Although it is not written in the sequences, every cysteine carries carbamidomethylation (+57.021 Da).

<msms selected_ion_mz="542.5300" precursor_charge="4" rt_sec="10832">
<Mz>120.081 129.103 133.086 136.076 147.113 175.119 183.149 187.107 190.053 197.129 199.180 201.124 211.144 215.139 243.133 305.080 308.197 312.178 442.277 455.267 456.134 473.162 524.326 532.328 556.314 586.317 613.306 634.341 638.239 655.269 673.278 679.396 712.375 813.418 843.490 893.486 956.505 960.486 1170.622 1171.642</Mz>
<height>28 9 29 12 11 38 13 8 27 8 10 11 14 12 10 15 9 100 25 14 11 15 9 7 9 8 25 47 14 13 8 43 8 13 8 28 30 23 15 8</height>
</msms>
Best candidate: NNEDISIIPPLFTVSVDHR isolated at M+1
Confidence: 0.85
Modified residues: none; Elemental formula: C96H152N26O31; Monoisotopic mass: 2165.1117 Da; Matched intensity: 57%; Cleavages seen: 10 of 18; From protein: Translocon-associated protein subunit delta (SSR4, P51571); Location: 121-139; Organism: Homo sapiens
Ion assignments: 312.178 is y2, 634.341 is y11++, 175.119 is y1, 120.081 is imm(F), 613.306 is y5, 960.486 is y8, 473.162 is b4, 1170.622 is y10, 455.267 is internal PPLF, 211.144 is internal IP, 183.149 is internal IP-CO, 655.269 is b6-H2O, 813.418 is y7, 201.124 is internal IS, 456.134 is b4-NH3, 556.314 is internal PPLFT, 308.197 is internal IPP, 673.278 is b6, 712.375 is y6, 187.107 is internal VS

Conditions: Material from Homo sapiens was analysed. Experimental condition: run type: fraction series; strain: HEK293; material: cells; dose: 250 µg peptide; fraction: 02. Peptides were generated by digestion with trypsin. Precursor fragmentation: HCD.